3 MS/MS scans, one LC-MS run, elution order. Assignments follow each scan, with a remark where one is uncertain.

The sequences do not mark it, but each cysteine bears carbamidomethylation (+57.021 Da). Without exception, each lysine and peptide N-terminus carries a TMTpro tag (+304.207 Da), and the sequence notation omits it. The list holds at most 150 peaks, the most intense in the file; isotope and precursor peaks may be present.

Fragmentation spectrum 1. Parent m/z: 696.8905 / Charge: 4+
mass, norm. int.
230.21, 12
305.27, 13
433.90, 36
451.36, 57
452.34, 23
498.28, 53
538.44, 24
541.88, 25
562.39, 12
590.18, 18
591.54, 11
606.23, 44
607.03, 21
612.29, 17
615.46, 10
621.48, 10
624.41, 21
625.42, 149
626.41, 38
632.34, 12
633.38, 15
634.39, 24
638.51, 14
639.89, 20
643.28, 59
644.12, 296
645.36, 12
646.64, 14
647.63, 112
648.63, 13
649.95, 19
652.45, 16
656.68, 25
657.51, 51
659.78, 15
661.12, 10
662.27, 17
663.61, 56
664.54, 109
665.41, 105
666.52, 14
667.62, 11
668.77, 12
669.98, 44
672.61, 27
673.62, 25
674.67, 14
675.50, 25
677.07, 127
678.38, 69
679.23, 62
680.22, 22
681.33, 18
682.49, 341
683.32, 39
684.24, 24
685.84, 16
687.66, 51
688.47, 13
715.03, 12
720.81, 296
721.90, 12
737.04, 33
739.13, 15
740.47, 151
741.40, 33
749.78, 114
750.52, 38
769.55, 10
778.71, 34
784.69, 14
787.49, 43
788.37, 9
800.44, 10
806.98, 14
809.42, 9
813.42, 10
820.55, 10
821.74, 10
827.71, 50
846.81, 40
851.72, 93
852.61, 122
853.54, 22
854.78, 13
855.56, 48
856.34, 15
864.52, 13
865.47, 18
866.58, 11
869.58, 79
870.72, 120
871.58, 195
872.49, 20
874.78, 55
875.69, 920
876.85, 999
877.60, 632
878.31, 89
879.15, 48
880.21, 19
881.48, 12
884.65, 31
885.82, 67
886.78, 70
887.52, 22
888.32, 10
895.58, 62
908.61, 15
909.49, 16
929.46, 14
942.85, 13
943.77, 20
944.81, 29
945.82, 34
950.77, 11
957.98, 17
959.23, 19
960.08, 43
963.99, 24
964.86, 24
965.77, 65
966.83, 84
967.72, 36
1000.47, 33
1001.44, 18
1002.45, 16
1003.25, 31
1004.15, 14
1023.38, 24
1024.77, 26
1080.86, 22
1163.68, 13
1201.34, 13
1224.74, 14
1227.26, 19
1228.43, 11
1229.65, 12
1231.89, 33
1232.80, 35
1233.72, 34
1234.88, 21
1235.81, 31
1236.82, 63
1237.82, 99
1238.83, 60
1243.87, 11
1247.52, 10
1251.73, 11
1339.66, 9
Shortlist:
* KEESETANKN[Deamidated]DSSK	likely
* KEESETAN[Deamidated]KNDSSK	long shot
Precursor neutral mass: 2783.533 Da
Fragment ions (best match):
682.49: b10 3+
720.81: b11 3+
740.47: y4
625.42: y3
749.78: b8 2+ or b12 3+
851.72: y10 2+
965.77: b9 2+
895.58: y11 2+
451.36: y1
855.56: y5
960.08: y12 2+
787.49: y9 2+
626.41: y3 iso1
741.40: y4 iso1
737.04: y8 2+
1024.77: y13 2+
538.44: y2
452.34: y1 iso1

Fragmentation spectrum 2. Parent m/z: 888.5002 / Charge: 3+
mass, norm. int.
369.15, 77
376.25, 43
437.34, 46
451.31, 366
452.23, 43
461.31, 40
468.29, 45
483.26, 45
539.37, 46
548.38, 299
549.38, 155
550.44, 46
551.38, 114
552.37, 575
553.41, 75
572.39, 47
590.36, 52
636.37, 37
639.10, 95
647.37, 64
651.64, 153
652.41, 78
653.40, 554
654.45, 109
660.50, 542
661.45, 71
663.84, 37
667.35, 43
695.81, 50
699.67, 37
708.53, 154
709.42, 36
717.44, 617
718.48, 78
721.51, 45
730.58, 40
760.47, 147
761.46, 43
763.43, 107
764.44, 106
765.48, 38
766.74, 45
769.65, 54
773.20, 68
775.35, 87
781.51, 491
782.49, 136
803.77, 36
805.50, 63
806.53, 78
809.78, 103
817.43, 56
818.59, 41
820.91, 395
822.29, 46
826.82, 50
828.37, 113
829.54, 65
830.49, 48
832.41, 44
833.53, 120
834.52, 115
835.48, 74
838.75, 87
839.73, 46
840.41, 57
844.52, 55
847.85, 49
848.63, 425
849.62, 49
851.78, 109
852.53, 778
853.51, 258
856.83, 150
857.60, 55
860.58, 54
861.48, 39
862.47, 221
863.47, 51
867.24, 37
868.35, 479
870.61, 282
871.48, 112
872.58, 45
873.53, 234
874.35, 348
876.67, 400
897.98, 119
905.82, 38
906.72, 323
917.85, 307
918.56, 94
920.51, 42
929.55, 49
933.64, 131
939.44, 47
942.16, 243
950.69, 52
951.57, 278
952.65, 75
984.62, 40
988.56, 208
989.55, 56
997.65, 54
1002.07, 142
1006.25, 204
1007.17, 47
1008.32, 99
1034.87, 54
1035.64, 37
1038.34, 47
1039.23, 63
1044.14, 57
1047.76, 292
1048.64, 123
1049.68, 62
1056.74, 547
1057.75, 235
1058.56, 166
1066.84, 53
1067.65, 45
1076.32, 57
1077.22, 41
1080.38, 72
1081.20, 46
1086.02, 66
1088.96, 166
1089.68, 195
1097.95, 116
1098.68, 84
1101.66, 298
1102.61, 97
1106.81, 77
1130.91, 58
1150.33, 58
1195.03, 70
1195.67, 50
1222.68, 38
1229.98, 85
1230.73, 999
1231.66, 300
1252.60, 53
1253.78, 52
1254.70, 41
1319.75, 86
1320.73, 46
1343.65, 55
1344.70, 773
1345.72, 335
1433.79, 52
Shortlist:
* GVEGLIDIENPN[Deamidated]RVAQTTK	likely
* GVEGLIDIENPNR[Deamidated]VAQTTK	long shot
Precursor neutral mass: 2662.479 Da
Fragment ions (best match):
1230.73: b9
852.53: y5
1344.70: b10
717.44: y10 2+
552.37: y2
653.40: y3
1056.74: b17 2+
660.50: y9 2+
781.51: y4
451.31: y1
1345.72: b10 iso1
906.72: b14 2+
1231.66: b9 iso1
1101.66: b8
1047.76: b17-H2O 2+
951.57: y6
853.51: y5 iso1
942.16: b15 2+
873.53: b6
988.56: b7
1006.25: b16 2+
1089.68: y7-H2O
708.53: y10-H2O 2+
856.83: b13 2+
760.47: b5
782.49: y4 iso1
654.45: y3 iso1
763.43: y4-H2O
1102.61: b8 iso1
838.75: y12 2+
1319.75: y9
553.41: y2 iso1
647.37: b4
989.55: b7 iso1
1433.79: y10
590.36: b3
1320.73: y9 iso1
761.46: b5 iso1
452.23: y1 iso1
461.31: b2
1222.68: y8

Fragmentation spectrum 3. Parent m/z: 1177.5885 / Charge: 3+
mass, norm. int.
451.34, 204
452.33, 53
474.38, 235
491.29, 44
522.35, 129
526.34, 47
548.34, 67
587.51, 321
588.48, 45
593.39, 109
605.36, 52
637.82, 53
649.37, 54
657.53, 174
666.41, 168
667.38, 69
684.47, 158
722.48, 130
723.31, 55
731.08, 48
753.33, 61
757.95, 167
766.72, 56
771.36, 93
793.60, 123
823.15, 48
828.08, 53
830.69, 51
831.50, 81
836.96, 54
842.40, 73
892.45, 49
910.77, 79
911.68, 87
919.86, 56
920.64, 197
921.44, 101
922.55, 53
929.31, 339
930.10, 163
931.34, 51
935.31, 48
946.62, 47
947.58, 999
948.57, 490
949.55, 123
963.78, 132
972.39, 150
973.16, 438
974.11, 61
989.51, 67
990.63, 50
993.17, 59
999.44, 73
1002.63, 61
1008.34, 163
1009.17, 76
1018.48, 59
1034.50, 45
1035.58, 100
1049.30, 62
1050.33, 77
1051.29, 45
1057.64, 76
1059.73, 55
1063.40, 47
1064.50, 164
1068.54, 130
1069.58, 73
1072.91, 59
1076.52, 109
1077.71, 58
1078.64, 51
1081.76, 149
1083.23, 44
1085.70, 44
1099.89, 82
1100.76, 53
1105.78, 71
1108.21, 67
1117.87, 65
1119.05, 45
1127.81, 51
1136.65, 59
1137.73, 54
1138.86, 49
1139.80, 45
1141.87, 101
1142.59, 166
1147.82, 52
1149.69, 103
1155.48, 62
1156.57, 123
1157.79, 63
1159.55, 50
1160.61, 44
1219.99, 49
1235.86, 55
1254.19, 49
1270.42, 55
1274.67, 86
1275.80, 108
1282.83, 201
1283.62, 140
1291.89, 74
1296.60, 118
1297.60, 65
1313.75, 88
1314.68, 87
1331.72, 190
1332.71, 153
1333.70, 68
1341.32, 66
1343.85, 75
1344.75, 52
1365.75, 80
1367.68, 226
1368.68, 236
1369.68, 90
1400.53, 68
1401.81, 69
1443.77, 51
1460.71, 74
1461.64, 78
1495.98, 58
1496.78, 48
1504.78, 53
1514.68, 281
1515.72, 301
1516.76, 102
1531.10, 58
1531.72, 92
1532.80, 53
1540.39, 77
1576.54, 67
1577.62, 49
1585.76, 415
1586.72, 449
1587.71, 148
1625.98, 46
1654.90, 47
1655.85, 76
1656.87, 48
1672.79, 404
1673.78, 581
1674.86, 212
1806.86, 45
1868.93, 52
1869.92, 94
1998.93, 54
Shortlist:
* WNSNDFIDAFASPVEAEGTPEPGAEAAK at M+2	near certain
Modifications: only the fixed ones
Elemental formula: C145[13C]14H236N34[15N]4O52
Theoretical neutral mass: 3527.7342 Da
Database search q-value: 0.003
Precursor neutral mass: 3529.744 Da (M+2 peak)
Fragment ions:
947.58: y7
948.57: y7 iso1
1586.72: b11 iso1
1585.76: b11
1672.79: b12
929.31: y16 2+
587.51: y9 2+
1515.72: b10 iso1
1514.68: b10
1368.68: b23 2+
474.38: y7 2+
1367.68: b9
451.34: y1
1282.83: b21-H2O 2+
1331.72: y11
666.41: y11 2+
1008.34: y18 2+
684.47: b9 2+
1332.71: y11 iso1
972.39: y17 2+
1081.76: y19 2+
1068.54: b6
722.48: y4
522.35: y2
793.60: y5 or b11 2+
1156.57: y9-NH3
1296.60: b8
1076.52: y8
593.39: y3
1531.72: y13
1313.75: y11-H2O
1274.67: y10
1099.89: b17 2+
1461.64: y12 iso1
1460.71: y12
1069.58: b6 iso1
1297.60: b8 iso1
1077.71: y8 iso1
723.31: y4 iso1
452.33: y1 iso1
1532.80: y13 iso1
1868.93: b14
605.36: b2
1443.77: y12-NH3
491.29: b1

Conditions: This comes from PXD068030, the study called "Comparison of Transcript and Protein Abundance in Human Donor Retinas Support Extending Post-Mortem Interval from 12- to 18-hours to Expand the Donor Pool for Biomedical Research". The sample originates from Homo sapiens. The study tested whether extending the post-mortem interval from 12 to 18 hours changes transcript and protein abundance in human donor retinas. Paired eyes from 7 donors were used: the right eye retina was preserved at 12 hours and the left eye at 18 hours. Proteins were measured by TMTpro 16-plex quantitative proteomics, with all samples in one multiplex split into high-pH fractions. The sample: material: retina (macular punch inferior to fovea); mixed in multiplex: post-mortem interval 12 h and 18 h, 7 donors; fraction: high pH fraction 26% acetonitrile. The protease here was trypsin. Instrument and fragmentation method: Orbitrap Eclipse, CID. Fragment tolerance: 0.5 m/z.